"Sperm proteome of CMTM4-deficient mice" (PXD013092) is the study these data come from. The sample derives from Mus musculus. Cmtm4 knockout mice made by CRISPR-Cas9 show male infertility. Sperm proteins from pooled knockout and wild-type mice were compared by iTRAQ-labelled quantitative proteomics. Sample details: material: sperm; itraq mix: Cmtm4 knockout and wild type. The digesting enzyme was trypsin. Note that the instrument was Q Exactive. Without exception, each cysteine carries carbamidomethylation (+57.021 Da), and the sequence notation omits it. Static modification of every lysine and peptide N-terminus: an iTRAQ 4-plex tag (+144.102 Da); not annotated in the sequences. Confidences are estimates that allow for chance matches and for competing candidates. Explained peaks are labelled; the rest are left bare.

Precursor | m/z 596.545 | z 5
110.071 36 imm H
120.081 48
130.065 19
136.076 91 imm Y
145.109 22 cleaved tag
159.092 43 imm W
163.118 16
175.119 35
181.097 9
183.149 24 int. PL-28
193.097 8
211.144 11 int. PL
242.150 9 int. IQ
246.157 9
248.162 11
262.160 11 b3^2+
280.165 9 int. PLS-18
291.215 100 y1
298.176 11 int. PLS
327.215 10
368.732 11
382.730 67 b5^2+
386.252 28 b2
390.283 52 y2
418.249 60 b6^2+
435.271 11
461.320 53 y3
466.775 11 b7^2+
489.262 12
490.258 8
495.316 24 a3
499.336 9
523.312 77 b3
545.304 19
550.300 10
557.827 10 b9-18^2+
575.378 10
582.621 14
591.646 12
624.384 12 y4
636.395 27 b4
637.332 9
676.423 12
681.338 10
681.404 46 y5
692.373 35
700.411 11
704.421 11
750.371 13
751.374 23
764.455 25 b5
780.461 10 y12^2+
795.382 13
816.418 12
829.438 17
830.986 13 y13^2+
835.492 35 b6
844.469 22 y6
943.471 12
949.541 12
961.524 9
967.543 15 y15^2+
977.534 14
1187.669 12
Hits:
  LQHIQAPLSWTLVRPHIYGYAVK (almost certain, 99%)
Formula: C136[13C]6H220N36[15N]2O32
Theoretical neutral mass: 2977.6898 Da
Cleavages seen: 15 of 22
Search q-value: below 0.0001
Protein: Methyltransferase like 7A1 (Tmt1a, Q8C6B0)
Location: 222-244
Organism: Mus musculus
Precursor neutral mass: 2977.689 Da
Residues whose order the peaks leave open: L1-Q2, S9-W10, L12-I17